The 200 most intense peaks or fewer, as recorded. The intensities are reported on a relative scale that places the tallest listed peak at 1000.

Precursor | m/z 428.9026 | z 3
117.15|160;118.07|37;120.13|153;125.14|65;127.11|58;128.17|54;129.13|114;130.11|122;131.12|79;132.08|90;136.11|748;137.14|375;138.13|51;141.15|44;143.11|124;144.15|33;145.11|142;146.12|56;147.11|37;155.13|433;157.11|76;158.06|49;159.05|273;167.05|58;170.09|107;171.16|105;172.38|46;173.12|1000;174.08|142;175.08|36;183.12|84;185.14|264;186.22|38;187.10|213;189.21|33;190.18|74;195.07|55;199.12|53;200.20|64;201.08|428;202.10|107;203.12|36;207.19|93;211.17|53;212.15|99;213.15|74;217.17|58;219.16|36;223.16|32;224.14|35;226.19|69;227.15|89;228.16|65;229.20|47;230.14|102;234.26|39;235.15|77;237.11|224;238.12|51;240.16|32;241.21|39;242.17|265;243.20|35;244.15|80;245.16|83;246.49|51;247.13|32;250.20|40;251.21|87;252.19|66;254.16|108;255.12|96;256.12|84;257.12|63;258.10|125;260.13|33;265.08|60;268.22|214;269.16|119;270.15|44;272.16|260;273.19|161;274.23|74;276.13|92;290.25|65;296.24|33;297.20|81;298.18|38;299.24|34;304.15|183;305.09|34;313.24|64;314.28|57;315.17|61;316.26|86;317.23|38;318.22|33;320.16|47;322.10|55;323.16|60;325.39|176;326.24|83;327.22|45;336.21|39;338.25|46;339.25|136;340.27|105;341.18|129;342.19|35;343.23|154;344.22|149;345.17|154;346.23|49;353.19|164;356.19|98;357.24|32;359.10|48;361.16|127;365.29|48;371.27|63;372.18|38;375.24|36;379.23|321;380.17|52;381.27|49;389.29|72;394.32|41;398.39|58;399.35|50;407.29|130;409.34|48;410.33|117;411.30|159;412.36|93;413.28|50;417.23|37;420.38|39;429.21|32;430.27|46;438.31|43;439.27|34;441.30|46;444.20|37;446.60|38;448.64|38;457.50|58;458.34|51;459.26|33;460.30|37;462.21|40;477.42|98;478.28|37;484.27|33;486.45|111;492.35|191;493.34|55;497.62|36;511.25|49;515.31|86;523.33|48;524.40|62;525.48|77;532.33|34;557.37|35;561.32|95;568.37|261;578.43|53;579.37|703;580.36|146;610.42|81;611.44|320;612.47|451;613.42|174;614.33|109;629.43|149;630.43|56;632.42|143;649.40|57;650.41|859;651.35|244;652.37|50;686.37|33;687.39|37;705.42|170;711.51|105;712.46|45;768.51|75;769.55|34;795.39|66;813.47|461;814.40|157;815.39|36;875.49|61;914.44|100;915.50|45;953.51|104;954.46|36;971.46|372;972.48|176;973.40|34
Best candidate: LSLGTYASLHGR(+10) 0.99
Elemental formula: C50[13C]6H91N13[15N]4O17 | Calculated monoisotopic mass: 1283.6862 Da | Mass error: -0.1 ppm | Intensity explained: 34% | Backbone bonds with an ion: 10 of 11 | Organism: Homo sapiens | Neutral mass: 1283.686 Da | Order not shown by the fragments: L1-S2
Peak labels: 173.12 -> a2, 650.41 -> y6, 136.11 -> Y immonium, 579.37 -> y5, 813.47 -> y7, 201.08 -> b2, 971.46 -> y9, 379.23 -> y3, 242.17 -> y2, 185.14 -> y1, 651.35 -> y6 iso1, 492.35 -> y4, 972.48 -> y9 iso1, 353.19 -> b4-H2O, 814.40 -> y7 iso1, 343.23 -> a4, 580.36 -> y5 iso1, 407.29 -> y7^2+, 486.45 -> y9^2+, 914.44 -> y8, 561.32 -> y5-H2O, 183.12 -> b2-H2O, 371.27 -> b4, 493.34 -> y4 iso1, 380.17 -> y3 iso1, 915.50 -> y8 iso1

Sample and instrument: The sample material stems from Homo sapiens. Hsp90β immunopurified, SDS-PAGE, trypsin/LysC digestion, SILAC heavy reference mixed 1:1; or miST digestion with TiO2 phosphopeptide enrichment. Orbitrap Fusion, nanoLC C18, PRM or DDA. Spectra were acquired on Orbitrap Fusion. Expect fragment mass errors of up to 0.5 m/z.